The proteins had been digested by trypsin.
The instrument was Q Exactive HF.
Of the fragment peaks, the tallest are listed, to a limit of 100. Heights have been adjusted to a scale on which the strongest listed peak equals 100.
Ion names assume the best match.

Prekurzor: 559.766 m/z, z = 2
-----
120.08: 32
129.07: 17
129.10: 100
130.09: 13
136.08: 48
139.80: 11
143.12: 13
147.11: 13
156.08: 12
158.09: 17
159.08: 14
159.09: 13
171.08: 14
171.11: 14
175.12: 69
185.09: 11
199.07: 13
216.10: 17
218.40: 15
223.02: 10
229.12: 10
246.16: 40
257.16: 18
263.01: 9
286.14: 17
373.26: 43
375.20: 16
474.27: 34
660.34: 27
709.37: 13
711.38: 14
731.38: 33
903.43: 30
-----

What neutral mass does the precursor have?
Neutral mass = 2 × (m/z − 1.00728) = 1117.517 Da.

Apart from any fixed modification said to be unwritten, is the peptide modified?
No reportable modification.

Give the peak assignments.
175.12: y1 | 246.16: y2 | 375.20: y3 | 474.27: y4 | 660.34: y5 | 731.38: y6 | 903.43: y8 | 216.10: b2 | 158.09: y1-NH3 | 199.07: b2-NH3 | 159.09: immonium W

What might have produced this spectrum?
TNGDAWVEAR - secure, 99%